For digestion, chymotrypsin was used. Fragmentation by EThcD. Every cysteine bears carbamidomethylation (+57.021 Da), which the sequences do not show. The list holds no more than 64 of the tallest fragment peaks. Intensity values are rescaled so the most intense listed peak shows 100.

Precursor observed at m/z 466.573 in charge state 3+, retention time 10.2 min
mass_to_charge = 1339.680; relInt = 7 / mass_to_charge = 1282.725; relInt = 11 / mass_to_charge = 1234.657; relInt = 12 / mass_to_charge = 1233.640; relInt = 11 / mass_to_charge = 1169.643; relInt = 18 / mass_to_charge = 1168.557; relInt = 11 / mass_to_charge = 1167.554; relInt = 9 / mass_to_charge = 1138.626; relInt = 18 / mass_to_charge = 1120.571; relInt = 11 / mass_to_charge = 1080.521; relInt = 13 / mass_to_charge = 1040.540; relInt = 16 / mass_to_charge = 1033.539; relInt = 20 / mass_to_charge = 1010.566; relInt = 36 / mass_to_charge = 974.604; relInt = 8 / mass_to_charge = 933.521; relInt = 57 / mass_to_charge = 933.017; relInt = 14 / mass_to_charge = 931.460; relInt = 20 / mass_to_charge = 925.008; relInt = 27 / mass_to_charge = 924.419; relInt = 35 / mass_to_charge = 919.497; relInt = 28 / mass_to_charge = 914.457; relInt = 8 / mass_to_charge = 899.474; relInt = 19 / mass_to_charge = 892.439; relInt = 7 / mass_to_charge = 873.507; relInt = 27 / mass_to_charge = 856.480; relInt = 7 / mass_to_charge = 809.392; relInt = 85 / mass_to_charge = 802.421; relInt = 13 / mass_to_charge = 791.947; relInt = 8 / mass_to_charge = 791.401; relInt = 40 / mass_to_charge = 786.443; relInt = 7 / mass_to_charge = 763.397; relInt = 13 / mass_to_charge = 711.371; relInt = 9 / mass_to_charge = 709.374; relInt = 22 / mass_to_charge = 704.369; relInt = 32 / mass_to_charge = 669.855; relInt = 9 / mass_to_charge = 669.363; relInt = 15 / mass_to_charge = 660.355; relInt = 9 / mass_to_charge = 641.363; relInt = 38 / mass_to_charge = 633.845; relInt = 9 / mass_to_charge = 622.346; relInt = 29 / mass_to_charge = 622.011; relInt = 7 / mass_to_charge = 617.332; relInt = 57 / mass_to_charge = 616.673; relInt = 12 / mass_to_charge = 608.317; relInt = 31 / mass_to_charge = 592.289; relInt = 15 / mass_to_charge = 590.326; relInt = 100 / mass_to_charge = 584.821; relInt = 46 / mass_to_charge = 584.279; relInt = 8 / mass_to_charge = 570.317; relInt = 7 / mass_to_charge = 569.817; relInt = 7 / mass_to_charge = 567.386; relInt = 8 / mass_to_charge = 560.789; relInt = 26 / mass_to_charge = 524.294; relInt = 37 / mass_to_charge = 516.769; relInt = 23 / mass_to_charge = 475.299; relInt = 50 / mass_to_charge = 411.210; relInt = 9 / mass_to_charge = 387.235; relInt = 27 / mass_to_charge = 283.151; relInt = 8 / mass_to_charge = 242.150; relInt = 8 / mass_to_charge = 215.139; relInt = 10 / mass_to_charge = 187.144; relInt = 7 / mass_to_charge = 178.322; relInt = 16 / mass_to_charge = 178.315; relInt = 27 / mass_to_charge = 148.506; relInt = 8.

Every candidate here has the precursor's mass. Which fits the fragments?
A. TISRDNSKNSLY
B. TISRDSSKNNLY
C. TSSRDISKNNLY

Choose A, TISRDNSKNSLY.

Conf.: 0.99
Identified fragments:
ion	m/z
a(2)	187.144
b(2)	215.139
c(4)	475.299
c(10)^2	560.789
z(10)^2	584.279
c(5)	590.326
y(10)^2	592.289
z(5)	608.317
c(11)^2	617.332
c(6)	704.369
y(6)	711.371
c(7)	791.401
z(7)	809.392
c(8)	919.497
z(8)	924.419
c(9)	1033.539
z(9)	1080.521
c(10)	1120.571
z(10)	1167.554
z(10)+1	1168.557